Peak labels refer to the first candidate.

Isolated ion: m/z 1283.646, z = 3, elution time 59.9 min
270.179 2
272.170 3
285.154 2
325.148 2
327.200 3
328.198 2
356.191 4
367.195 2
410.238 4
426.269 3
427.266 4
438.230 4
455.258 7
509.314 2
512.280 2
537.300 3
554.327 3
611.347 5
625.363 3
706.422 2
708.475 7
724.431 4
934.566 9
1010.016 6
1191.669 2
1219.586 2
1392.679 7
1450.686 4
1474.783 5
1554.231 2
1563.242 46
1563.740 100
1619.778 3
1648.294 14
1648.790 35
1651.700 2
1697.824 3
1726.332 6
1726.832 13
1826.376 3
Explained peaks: y28^2 isotope 1563.740 | y28^2 1563.242 | y30^2 isotope 1648.790 | y30^2 1648.294 | y32^2 isotope 1726.832 | y8 934.566 | b5 455.258 | y6 708.475 | y25^2 1392.679 | y18^2 1010.016 | y32^2 1726.332 | y13 1474.783 | b7 611.347 | b8 724.431 | b5-NH3 438.230 | int VAQG 356.191 | a5 427.266 | int GVGI 327.200 | b6 554.327 | b6-NH3 537.300 | y2 272.170 | y29^2 1619.778 | y31^2 1697.824 | int QGV 285.154 | b3 270.179 | y10 1191.669 | b8-H2O 706.422 | y28-H2O^2 1554.231
Interpretation: VVAQGVGIPEDSIFTMADRGECVPGEQEPEPILIPR, probability 0.90
Modifications: none; Formula: C168H270N44O55S2; Theoretical neutral mass: 3847.9125 Da; Backbone bonds with an ion: 13 of 35; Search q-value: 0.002; Protein match: Protein AMBP (AMBP, P02760); Residues: 167-202; Order not fixed by the main ion series: V1-A3, P9-D11, S12-D18, R19-V23, P24-E26, Q27-E28, P29-E30, P31-I34, P35-R36

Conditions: The specimen is from Homo sapiens. Recorded for this sample: material: urine; time: within 72 hours of birth; extract: MStern Blotting tryptic digest. Digestion protease: trypsin. Instrument: Q Exactive (fragmentation by HCD).